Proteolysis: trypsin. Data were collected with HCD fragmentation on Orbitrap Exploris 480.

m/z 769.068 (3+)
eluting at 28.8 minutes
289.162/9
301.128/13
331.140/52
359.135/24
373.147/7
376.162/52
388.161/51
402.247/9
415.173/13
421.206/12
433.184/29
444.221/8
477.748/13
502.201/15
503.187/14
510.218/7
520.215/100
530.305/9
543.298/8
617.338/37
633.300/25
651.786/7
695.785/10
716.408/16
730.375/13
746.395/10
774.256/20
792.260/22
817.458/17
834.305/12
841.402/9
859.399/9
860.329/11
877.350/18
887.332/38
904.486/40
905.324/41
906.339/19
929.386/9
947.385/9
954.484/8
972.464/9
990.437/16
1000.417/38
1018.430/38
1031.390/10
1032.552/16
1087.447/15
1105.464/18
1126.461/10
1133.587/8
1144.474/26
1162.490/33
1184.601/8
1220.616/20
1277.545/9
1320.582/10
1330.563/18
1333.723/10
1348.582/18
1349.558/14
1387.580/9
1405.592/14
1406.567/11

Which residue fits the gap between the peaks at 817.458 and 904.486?
Spacing 87.028 -> serine (S), residue mass 87.032.

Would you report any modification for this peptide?
No.

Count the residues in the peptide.
21 residues.

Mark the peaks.
y2 +NR 289.162 | y3 +L 402.247 | y4 +Q 530.305 | y5 +S 617.338 | y6 +V 716.408 | y7 +T 817.458 | y8 +S 904.486 | y9 +Q 1032.552 | y10 +T 1133.587 | y11 +S 1220.616 | y12 +L 1333.723 | b8 859.399 | b8-H2O 841.402 | b9-H2O 954.484

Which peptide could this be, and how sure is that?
{"QVESTVQSLLSTQSTVSQLNR": "99%"}

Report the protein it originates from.
Patatin (BHS09_21190, A0AAE6G1R2), residues 321 to 341 (other genes whose proteins hold it: 1).